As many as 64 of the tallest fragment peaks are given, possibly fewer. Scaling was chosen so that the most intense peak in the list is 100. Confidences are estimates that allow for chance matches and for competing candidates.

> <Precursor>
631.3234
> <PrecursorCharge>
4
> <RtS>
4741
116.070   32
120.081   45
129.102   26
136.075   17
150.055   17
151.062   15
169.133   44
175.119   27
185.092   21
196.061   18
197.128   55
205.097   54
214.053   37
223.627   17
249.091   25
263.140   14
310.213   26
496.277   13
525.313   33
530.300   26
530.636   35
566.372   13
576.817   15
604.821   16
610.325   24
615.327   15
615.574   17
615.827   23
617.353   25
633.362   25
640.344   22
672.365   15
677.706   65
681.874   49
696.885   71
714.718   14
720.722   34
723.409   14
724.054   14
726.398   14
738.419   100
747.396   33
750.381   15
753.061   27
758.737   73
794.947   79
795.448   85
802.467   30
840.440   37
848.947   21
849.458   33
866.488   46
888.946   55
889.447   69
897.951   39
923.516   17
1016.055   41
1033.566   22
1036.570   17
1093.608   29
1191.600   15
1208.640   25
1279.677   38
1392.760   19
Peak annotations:
| m/z | ion |
|---|---|
| 175.12 | y1 +R |
| 223.63 | y3^2 +RD |
| 617.35 | y10^2 |
| 681.87 | y11^2 +E |
| 738.42 | y12^2 +I |
| 802.47 | y13^2 +K |
| 866.49 | y14^2 +Q |
| 923.52 | y15^2 +N |
| 1016.06 | y18^2 +GGA |
| 677.71 | y18^3 |
| 720.72 | y19^3 +E |
| 758.74 | y20^3 +N |
| 249.09 | b2 +TM[Oxidation] |
| 185.09 | b2-CH4SO |
| 615.33 | parent-CH4SO^4 |
| 120.08 | imm(F) |
| 615.57 | parent-CH4SO^4 iso1 |
| 615.83 | parent-CH4SO^4 iso2 |
Proposed peptide: TM[Oxidation]NEGGANQKIEIIFVSLDRDR (confidence 99%)
PTMs: oxidation on M2; Chemical formula: C106H176N32O37S; Calculated mass: 2521.2595 Da; Precursor error: +2.0 ppm; Share of listed intensity explained: 33%; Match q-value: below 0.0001; Residues whose order the peaks leave open: T1-M2, G5-A7, I13-D19, R20-D21

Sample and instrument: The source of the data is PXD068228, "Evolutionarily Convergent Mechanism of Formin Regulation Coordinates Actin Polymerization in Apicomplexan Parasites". The biological material was derived from Toxoplasma gondii ME49. Sample conditions: strain: ME49; extract: in-gel tryptic digest. Proteins were cut into peptides with trypsin. Tandem mass spectra were obtained on Orbitrap Eclipse.